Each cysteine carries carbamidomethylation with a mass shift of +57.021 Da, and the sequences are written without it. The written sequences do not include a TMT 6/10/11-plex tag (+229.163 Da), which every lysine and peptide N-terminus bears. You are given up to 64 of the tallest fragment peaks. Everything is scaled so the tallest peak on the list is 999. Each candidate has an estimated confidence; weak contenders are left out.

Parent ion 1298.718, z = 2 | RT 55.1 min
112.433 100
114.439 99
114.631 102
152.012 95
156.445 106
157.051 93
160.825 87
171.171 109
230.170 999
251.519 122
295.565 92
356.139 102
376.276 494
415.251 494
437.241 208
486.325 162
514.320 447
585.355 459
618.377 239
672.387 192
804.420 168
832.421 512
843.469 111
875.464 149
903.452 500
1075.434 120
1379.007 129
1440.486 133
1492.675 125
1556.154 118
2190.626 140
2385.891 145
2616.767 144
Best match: GQVASCAPPLEILNGEINGAK
Conf.: 0.90
PTMs: only the fixed ones | Molecular formula: C107[13C]8H192N28[15N]2O35S | Calculated monoisotopic mass: 2595.4096 Da | Matched intensity: 70% | Bonds covered: 8 of 20 | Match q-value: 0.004 | Source protein: Complement factor H (Cfh, P06909) | Protein positions: 624-644 | Stretches of unproven order: G1-Q2, P8-I17, N18-A20
Peaks accounted for: 230.17 is tag ion; 376.28 is y1+; 415.25 is b2+; 437.24 is int. PPLE; 486.33 is a3+; 514.32 is b3+; 585.36 is b4+; 618.38 is y4+; 672.39 is b5+; 804.42 is a6+; 832.42 is b6+; 843.47 is y6-NH3+; 875.46 is a7+; 903.45 is b7+

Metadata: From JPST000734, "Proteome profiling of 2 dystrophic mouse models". The sample was sourced from Mus musculus. Recorded for this sample: strain: C57BL/6 background; material: tibialis anterior muscle; health: mixed: healthy and Duchenne muscular dystrophy models; time: 80 weeks of age; multiplexed genotypes: wild type, mdx, mdx52 (3 mice each); fraction: IEF fraction 56. Peptides were generated by digestion with trypsin. Spectra were acquired by HCD fragmentation; the instrument was Q Exactive.